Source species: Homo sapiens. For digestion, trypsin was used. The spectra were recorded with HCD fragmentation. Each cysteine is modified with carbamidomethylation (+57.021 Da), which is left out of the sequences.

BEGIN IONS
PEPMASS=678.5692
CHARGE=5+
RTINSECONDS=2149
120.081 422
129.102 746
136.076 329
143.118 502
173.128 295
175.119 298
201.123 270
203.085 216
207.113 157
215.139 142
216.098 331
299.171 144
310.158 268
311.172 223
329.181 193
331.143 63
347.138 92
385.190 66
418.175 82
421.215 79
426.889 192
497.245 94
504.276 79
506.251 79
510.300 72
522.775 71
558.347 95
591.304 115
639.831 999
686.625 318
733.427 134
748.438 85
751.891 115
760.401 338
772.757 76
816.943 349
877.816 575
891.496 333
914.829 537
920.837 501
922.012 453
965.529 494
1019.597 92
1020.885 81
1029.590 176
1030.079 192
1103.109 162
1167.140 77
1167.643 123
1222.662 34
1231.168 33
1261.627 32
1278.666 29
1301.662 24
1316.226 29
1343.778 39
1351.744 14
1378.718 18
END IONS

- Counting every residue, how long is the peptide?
  29 residues long.

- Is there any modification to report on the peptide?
  The answer is no.

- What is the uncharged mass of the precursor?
  Mass (neutral) 3387.810 Da, computed as (m/z − 1.00728) × 5.

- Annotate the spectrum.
  175.119 = y1, 558.347 = y4, 522.775 = y8++, 591.304 = y9++, 639.831 = y10++, 426.889 = y10+++, 760.401 = y12++, 816.943 = y13++, 922.012 = y15++, 965.529 = y16++, 1103.109 = y18++, 1167.140 = y19++, 1231.168 = y20++, 1316.226 = y22++, 877.816 = y22+++, 1020.885 = y26+++, 201.123 = b2, 329.181 = b3, 1261.627 = y10-NH3, 751.891 = y12-NH3++, 1222.662 = y20-NH3++, 311.172 = b3-H2O, 173.128 = a2, 203.085 = int MA, 216.098 = int SQ, 299.171 = int AVQ, 331.143 = int QMA, 347.138 = int SQM, 418.175 = int SQMA, 120.081 = imm(F), 1167.643 = y19++ M+1

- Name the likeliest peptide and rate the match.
  LSQMAVQGLQQFKSPLLQLPHIEEDNLRR
Conf.: 99%

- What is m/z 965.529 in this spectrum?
  The identity of the m/z 965.529 peak is y16++: the last 16 residues (SPLLQLPHIEEDNLRR), charge 2+.